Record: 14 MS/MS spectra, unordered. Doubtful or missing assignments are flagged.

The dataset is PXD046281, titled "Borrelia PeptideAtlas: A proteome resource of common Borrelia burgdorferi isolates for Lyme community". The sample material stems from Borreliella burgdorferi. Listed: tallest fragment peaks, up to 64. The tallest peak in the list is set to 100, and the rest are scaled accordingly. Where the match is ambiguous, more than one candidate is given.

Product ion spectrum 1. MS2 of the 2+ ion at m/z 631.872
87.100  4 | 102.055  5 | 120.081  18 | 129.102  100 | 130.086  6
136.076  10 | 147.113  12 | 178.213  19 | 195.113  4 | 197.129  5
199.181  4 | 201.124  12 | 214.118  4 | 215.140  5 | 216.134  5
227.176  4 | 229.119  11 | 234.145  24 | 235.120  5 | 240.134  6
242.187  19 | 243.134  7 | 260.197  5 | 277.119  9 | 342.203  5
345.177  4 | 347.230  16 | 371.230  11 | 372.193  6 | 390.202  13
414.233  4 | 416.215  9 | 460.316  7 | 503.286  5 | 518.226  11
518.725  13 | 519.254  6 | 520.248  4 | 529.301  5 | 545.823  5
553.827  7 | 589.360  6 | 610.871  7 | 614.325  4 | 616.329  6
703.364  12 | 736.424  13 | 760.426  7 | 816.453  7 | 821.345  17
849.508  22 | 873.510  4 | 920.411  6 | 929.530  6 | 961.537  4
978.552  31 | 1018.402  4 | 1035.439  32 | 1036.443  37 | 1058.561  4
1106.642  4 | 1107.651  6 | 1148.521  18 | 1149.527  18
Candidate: (+42.01)-LKEIFEIISK picked at isotope +1, high, 90%
What each peak is:
Imm-E: 102.055
Imm-F: 120.081
y1-H2O+: 129.102
y1-NH3+: 130.086
y1+: 147.113
y2-H2O+: 216.134
y2+: 234.145
y3+: 347.230
int. KEI: 371.230
int. EIF-H2O: 372.193
int. EIF: 390.202
y4+: 460.316
int. IFEI: 503.286
int. EIFE: 519.254
int. EIFE iso1: 520.248
y9++: 553.827
y5+: 589.360
y6+: 736.424
y7+: 849.508
y8+: 978.552
y9+: 1106.642
y9+ iso1: 1107.651

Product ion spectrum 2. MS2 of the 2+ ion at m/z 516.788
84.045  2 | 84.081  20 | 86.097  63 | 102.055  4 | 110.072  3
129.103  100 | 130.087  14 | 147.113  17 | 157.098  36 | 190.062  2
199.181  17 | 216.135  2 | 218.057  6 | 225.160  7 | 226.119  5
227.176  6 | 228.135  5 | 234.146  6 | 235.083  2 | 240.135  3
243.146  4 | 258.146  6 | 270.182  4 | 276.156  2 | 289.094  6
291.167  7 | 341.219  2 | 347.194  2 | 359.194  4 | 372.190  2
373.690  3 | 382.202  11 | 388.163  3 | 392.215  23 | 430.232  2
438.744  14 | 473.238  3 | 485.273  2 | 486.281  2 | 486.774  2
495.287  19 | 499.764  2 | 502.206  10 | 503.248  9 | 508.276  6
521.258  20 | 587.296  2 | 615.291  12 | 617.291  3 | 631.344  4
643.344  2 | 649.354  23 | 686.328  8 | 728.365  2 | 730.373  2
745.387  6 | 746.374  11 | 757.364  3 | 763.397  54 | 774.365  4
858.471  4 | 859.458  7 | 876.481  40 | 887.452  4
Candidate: (+42.01)-ILNKETGSK picked at isotope +1, high, 90%
What each peak is:
Imm-E-H2O: 84.045
Imm-K-NH3: 84.081
Imm-L/I: 86.097
Imm-E: 102.055
y1-H2O+: 129.103
y1-NH3+: 130.087
y1+: 147.113
y2-H2O+: 216.135
int. LN: 228.135
y2+: 234.146
int. KE-H2O: 240.135
int. NK: 243.146
int. KE: 258.146
y3+: 291.167
int. KET: 359.194
int. NKE: 372.190
y7-NH3++: 373.690
y7++: 382.202
y4+: 392.215
y8-NH3++: 430.232
y8++: 438.744
int. NKET: 473.238
int. LNKE: 485.273
y5-H2O+: 503.248
y5+: 521.258
y6-H2O+: 631.344
y6+: 649.354
y7-H2O+: 745.387
y7-NH3+: 746.374
y7+: 763.397
y8-H2O+: 858.471
y8-NH3+: 859.458
y8+: 876.481

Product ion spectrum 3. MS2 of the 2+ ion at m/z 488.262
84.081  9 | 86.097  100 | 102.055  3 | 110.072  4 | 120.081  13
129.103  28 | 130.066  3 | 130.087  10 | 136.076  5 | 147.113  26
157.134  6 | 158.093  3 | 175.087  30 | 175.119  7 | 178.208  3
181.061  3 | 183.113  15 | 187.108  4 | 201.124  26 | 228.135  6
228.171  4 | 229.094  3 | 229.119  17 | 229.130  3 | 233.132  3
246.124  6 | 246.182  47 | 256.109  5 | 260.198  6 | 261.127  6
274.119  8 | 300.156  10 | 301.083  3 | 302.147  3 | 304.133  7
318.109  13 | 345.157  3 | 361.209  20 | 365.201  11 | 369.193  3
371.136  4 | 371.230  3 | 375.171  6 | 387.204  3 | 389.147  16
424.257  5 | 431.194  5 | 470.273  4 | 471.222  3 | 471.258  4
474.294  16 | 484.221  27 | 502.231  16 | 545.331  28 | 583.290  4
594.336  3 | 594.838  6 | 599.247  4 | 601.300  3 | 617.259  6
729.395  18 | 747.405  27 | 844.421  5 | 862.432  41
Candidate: LDW(+15.99)AIDVK, very high, 99%
What each peak is:
Imm-K-NH3: 84.081
Imm-L/I: 86.097
y1-H2O+: 129.103
y1-NH3+: 130.087
y1+: 147.113
a2+: 201.124
y2-H2O+: 228.171
b2+: 229.119
int. W(+15.99)A-CO: 246.124
y2+: 246.182
int. W(+15.99)A: 274.119
int. AID: 300.156
int. DW(+15.99): 318.109
y3+: 361.209
y6-H2O++: 365.201
int. W(+15.99)AI: 387.204
int. DW(+15.99)A: 389.147
b3+: 431.194
y4+: 474.294
b4-H2O+: 484.221
b4+: 502.231
y5+: 545.331
y6-H2O+: 729.395
y6+: 747.405
y7-H2O+: 844.421
y7+: 862.432

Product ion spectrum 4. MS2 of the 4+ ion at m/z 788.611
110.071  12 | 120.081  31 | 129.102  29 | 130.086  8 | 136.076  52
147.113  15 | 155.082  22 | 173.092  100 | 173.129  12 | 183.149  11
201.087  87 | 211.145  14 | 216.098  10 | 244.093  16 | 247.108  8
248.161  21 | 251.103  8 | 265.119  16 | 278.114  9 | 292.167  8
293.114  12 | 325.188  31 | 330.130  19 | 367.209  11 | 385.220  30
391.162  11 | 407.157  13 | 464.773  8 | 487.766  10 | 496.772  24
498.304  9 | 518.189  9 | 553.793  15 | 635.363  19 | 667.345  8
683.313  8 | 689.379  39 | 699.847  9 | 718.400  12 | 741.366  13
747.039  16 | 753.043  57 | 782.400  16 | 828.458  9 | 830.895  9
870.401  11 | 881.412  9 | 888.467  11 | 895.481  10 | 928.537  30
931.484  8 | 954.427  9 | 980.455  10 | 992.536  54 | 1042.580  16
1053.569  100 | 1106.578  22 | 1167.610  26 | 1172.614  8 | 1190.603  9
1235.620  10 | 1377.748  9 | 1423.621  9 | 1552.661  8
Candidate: AEEYNEFYKNTTFDYENPLM(+15.99)HIHTK picked at isotope +1, high, 85%; alternatively something unlisted, very low, 15%
What each peak is:
Imm-H: 110.071
Imm-F: 120.081
y1-H2O+: 129.102
y1-NH3+: 130.086
Imm-Y: 136.076
y1+: 147.113
a2+: 173.092
int. PL-CO: 183.149
b2+: 201.087
int. PL: 211.145
int. NT: 216.098
int. NE: 244.093
y2+: 248.161
int. EY-CO: 265.119
int. YN: 278.114
int. YK: 292.167
int. EY: 293.114
int. NPL: 325.188
b3+: 330.130
y3-H2O+: 367.209
y3+: 385.220
int. NEF: 391.162
int. EYN: 407.157
y8-CH4SO++: 464.773
y8-H2O++: 487.766
y8++: 496.772
y4+: 498.304
y9++: 553.793
y5+: 635.363
y11++: 699.847
y6-CH4SO+: 718.400
y6+: 782.400
y13++: 830.895
y14++: 881.412
y7+: 895.481
y8-CH4SO+: 928.537
y16-NH3++: 980.455
y8+: 992.536
y9-CH4SO+: 1042.580
y9+: 1106.578
y10+: 1235.620

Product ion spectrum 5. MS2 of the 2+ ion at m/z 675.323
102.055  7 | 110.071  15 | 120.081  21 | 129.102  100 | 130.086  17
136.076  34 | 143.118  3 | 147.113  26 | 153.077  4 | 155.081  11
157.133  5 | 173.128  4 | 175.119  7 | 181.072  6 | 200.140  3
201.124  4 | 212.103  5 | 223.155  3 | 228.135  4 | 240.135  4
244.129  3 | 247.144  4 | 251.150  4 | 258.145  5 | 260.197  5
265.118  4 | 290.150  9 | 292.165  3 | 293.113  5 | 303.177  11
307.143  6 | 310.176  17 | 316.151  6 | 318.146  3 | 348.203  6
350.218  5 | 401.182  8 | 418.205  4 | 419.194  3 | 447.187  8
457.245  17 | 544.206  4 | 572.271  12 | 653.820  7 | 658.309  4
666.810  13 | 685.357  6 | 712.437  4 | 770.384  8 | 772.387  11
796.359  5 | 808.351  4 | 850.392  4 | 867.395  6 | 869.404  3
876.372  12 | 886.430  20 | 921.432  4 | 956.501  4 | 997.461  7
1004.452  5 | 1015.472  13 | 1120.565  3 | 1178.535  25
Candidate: unknown

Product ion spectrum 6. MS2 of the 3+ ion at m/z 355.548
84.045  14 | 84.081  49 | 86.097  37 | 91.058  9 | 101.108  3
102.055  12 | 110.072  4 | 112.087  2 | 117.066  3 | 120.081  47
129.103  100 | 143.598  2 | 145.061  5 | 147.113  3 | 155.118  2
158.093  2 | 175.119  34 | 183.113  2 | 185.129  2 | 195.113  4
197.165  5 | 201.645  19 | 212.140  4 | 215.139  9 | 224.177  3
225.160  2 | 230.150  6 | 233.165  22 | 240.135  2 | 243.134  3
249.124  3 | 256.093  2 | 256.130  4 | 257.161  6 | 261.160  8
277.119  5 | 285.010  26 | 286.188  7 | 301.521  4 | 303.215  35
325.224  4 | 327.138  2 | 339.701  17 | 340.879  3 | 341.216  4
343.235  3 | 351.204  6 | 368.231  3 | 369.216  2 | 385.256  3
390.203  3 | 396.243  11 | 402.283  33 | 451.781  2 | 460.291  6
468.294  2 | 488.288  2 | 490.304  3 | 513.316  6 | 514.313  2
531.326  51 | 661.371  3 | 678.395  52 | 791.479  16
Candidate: (+42.01)-TKLFEVKR picked at isotope +2, high, 90%
What each peak is:
Imm-E-H2O: 84.045
Imm-K-NH3: 84.081
Imm-L/I: 86.097
Imm-K: 101.108
Imm-E: 102.055
Imm-R-NH3: 112.087
Imm-F: 120.081
y2-NH3++: 143.598
y1-NH3+: 158.093
y1+: 175.119
y3++: 201.645
int. LF-CO: 233.165
int. FE-CO: 249.124
y4-H2O++: 257.161
int. LF: 261.160
int. FE: 277.119
y2-NH3+: 286.188
y2+: 303.215
y5++: 339.701
int. LFE: 390.203
y6++: 396.243
y3+: 402.283
y7-NH3++: 451.781
y7++: 460.291
y4-H2O+: 513.316
y4-H2O+ iso1: 514.313
y4+: 531.326
y5+: 678.395
y6+: 791.479

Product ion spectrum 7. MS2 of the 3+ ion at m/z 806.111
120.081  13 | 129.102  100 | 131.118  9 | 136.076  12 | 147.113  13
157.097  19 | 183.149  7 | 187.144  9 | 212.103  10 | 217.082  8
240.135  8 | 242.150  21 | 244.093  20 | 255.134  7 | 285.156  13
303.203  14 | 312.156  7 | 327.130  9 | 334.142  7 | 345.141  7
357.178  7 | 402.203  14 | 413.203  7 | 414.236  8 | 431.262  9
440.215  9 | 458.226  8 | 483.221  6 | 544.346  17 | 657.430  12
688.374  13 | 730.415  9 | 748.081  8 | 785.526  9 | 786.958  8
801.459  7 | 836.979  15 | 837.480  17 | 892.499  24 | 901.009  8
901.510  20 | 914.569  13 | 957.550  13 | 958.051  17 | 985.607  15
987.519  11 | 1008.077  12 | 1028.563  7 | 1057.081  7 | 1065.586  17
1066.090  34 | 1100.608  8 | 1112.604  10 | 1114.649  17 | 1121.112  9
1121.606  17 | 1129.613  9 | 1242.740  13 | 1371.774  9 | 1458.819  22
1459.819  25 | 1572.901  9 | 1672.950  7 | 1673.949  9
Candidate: (+42.01)-IQ(+0.98)DTLQTLSEKEAEKLLQGVK picked at isotope +2, low, 55%; alternatively (+42.01)-IQDTLQTLSEKEAEKLLQGVK picked at isotope +3, very low, 35%
The extra dalton could be deamidation or an isotope peak.
What each peak is, taking the likeliest candidate:
y1-H2O+: 129.102
y1+: 147.113
int. QGV: 285.156
y3+: 303.203
y4-NH3+: 414.236
y4+: 431.262
int. DTLQ: 458.226
y5+: 544.346
y6+: 657.430
y7+: 785.526
y15++: 836.979
y15++ iso1: 837.480
y16-NH3++: 892.499
y16++: 901.009
y16++ iso1: 901.510
y8+: 914.569
y17++: 957.550
y17++ iso1: 958.051
y9+: 985.607
y18++: 1008.077
y19-NH3++: 1057.081
y19++: 1065.586
y19++ iso1: 1066.090
y10+: 1114.649
y20-H2O++: 1121.112
y20-NH3++: 1121.606
y11+: 1242.740
y13+: 1458.819
y13+ iso1: 1459.819
y15+: 1672.950
y15+ iso1: 1673.949

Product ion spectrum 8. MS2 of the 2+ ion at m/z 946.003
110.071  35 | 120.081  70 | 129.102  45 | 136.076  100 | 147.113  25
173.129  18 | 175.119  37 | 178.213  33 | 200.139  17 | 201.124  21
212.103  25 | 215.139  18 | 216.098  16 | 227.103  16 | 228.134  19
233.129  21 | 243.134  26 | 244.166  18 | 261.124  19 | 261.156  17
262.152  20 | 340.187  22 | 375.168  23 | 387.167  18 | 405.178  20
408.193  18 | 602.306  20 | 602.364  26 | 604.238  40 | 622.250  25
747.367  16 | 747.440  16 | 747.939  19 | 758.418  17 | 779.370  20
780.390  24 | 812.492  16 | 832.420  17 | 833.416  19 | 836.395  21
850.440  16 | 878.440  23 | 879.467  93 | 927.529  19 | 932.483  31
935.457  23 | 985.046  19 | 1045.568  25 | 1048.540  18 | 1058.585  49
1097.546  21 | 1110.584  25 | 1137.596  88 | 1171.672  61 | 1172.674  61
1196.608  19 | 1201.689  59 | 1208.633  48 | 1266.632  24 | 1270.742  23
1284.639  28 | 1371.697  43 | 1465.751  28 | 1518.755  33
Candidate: none found

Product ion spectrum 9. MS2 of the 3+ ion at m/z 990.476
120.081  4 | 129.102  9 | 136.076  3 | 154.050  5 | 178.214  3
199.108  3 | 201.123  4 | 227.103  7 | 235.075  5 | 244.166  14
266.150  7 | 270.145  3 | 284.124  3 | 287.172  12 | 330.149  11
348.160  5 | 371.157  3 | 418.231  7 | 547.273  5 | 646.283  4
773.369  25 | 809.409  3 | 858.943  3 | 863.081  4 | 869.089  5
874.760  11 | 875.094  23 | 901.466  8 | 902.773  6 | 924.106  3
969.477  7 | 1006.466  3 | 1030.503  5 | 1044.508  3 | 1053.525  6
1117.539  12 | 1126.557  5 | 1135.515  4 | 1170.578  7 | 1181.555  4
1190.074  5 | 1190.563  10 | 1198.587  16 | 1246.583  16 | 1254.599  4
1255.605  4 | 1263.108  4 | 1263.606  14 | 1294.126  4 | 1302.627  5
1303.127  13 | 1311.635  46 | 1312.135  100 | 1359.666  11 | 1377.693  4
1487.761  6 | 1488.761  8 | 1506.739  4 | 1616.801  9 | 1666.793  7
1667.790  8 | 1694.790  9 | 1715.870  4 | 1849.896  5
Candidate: ISM(+15.99)PEGSFQNFVEKIESEKPEESSPK, very high, 99%
What each peak is:
Imm-F: 120.081
y1-H2O+: 129.102
int. PE-CO: 199.108
b2+: 201.123
int. PE: 227.103
int. SM(+15.99): 235.075
y2+: 244.166
int. PEG: 284.124
b3-H2O+: 330.149
b3+: 348.160
int. PEGS: 371.157
y4+: 418.231
y5+: 547.273
int. PEGSFQ: 646.283
y7+: 773.369
y23+++: 874.760
y23+++ iso1: 875.094
y8+: 901.466
y9+: 1030.503
y18-NH3++: 1044.508
y10+: 1117.539
y19++: 1126.557
y21-NH3++: 1190.074
b11-CH4SO+: 1190.563
y21++: 1198.587
y11+: 1246.583
y22-NH3++: 1254.599
y22++: 1263.108
y23-H2O++: 1302.627
y23-NH3++: 1303.127
y23++: 1311.635
y23++ iso1: 1312.135
y12+: 1359.666
y13+: 1487.761
y13+ iso1: 1488.761
y14+: 1616.801
y15+: 1715.870

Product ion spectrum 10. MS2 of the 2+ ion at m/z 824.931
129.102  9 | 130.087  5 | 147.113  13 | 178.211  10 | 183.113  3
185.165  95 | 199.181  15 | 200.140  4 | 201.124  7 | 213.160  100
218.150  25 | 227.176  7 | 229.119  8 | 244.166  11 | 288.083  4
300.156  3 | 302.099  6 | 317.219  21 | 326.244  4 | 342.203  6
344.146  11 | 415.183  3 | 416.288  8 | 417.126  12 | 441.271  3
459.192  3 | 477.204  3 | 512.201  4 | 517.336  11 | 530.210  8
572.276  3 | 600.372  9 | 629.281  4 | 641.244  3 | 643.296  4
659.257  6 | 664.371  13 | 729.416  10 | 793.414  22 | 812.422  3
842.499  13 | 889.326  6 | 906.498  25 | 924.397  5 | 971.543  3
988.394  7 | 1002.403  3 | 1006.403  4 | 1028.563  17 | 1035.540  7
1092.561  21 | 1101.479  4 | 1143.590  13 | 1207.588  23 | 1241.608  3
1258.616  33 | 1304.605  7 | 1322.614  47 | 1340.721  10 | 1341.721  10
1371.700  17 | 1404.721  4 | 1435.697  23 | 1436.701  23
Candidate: VLIDDGELEM(+15.99)TVVAK picked at isotope +1, very high, 99%
What each peak is:
y1-H2O+: 129.102
y1-NH3+: 130.087
y1+: 147.113
a2+: 185.165
int. LI-CO: 199.181
y2-H2O+: 200.140
y2-NH3+: 201.124
b2+: 213.160
y2+: 218.150
int. LI: 227.176
int. ID: 229.119
int. DDG: 288.083
int. GEL: 300.156
int. DGE: 302.099
y3+: 317.219
b3+: 326.244
int. LID: 342.203
int. IDD: 344.146
int. DGEL: 415.183
y4+: 416.288
int. DDGE: 417.126
b4+: 441.271
int. EM(+15.99)TV: 477.204
y5+: 517.336
y6-CH4SO+: 600.372
y6+: 664.371
y7-CH4SO+: 729.416
y7+: 793.414
y8-CH4SO+: 842.499
y8+: 906.498
y9-CH4SO+: 971.543
y10-CH4SO+: 1028.563
y9+: 1035.540
y10+: 1092.561
y11-CH4SO+: 1143.590
y11+: 1207.588
y12-CH4SO+: 1258.616
y12-H2O+: 1304.605
y12+: 1322.614
y13-CH4SO+: 1371.700
y13+: 1435.697
y13+ iso1: 1436.701

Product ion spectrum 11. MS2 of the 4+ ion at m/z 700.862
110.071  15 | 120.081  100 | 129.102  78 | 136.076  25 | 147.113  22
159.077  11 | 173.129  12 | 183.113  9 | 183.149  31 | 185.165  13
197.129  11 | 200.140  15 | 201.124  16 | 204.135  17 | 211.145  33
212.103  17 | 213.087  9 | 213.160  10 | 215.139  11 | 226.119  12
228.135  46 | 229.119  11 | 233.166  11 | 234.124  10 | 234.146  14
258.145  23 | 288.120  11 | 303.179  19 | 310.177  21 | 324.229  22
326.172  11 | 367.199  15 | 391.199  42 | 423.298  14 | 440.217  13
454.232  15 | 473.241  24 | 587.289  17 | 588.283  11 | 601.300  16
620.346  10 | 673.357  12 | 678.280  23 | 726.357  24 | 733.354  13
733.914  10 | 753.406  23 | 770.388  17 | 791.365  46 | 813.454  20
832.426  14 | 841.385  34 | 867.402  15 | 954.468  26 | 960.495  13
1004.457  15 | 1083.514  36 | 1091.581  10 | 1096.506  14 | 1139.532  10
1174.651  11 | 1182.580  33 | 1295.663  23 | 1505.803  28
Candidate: no reliable match

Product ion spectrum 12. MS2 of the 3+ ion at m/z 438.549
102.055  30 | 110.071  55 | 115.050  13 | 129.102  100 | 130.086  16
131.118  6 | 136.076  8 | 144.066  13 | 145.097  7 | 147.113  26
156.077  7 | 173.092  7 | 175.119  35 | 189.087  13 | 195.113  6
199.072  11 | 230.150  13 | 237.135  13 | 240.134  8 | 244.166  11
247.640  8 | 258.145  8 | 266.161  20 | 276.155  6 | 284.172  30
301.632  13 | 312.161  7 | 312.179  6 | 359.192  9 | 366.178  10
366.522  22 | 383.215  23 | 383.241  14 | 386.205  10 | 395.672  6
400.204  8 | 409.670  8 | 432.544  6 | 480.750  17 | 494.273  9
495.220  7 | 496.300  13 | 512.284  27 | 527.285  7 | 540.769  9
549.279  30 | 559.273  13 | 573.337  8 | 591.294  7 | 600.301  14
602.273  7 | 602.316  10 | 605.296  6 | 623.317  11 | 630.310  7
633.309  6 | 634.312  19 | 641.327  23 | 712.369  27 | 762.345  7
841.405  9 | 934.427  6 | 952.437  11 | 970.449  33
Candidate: (+42.01)-ATKEEAEEVHK picked at isotope +1, high, 90%
What each peak is:
Imm-E: 102.055
Imm-H: 110.071
y1-H2O+: 129.102
y1-NH3+: 130.086
y1+: 147.113
y4-H2O++: 247.640
y2-H2O+: 266.161
y2+: 284.172
y5-H2O++: 312.161
int. TKE: 359.192
int. EVH: 366.178
y3+: 383.241
p-NH3+++: 432.544
y4-H2O+: 494.273
int. EEVH: 495.220
y4+: 512.284
y9-H2O++: 540.769
y10-H2O++: 591.294
y10++: 600.301
y5-H2O+: 623.317
y5+: 641.327
y6+: 712.369
y7+: 841.405
y8-H2O+: 952.437
y8+: 970.449

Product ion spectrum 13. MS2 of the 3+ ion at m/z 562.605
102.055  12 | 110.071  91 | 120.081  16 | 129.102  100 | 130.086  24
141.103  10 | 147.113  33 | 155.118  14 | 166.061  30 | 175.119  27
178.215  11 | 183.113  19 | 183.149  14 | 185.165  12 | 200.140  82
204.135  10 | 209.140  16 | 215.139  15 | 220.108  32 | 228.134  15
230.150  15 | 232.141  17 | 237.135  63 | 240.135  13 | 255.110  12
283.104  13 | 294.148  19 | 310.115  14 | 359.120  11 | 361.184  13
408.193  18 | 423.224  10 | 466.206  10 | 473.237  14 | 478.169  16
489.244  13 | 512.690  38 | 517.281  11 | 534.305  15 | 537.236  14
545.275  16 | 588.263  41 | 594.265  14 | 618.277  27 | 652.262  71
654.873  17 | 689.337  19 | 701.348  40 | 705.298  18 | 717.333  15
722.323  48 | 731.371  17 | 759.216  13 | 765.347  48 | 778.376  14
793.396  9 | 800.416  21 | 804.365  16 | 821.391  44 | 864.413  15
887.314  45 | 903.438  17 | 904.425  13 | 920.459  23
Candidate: NLQNHDVVIDENM(+15.99)K picked at isotope +1, very high, 99%
What each peak is:
Imm-E: 102.055
Imm-H: 110.071
y1-H2O+: 129.102
y1-NH3+: 130.086
y1+: 147.113
a2+: 200.140
b2+: 228.134
y2-CH4SO+: 230.150
y2+: 294.148
int. DEN: 359.120
y3+: 408.193
int. NHDV: 466.206
y8-H2O++: 473.237
b9++: 517.281
y4+: 537.236
y5-CH4SO+: 588.263
y5+: 652.262
y6-CH4SO+: 701.348
b6-NH3+: 705.298
b6+: 722.323
y6+: 765.347
a7+: 793.396
y7-CH4SO+: 800.416
b7-NH3+: 804.365
b7+: 821.391
y7+: 864.413
b8-NH3+: 903.438
b8+: 920.459

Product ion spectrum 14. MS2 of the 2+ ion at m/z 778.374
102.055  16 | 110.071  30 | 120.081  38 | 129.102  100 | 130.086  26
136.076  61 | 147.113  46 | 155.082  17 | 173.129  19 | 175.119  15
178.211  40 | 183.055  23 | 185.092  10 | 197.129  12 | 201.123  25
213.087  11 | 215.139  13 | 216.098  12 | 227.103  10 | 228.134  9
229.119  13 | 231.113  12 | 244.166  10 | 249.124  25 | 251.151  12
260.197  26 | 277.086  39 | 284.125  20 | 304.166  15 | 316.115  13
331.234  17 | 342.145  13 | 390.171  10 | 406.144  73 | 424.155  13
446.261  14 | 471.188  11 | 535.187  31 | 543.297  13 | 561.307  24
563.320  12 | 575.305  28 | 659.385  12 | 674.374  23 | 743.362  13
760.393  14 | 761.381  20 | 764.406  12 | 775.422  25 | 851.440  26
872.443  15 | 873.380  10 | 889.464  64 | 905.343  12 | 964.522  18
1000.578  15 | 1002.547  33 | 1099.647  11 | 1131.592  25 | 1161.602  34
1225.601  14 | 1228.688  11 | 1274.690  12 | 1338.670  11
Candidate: EFM(+15.99)EINTVEDAIK picked at isotope +1, very high, 99%
What each peak is:
a1+: 102.055
Imm-F: 120.081
y1-H2O+: 129.102
y1-NH3+: 130.086
y1+: 147.113
a2+: 249.124
y2+: 260.197
int. EDA: 316.115
y3+: 331.234
int. M(+15.99)EI: 390.171
b3-H2O+: 406.144
b3+: 424.155
y4+: 446.261
b4-H2O+: 535.187
y5+: 575.305
y6+: 674.374
y7+: 775.422
y8-NH3+: 872.443
y8+: 889.464
y9+: 1002.547
y10+: 1131.592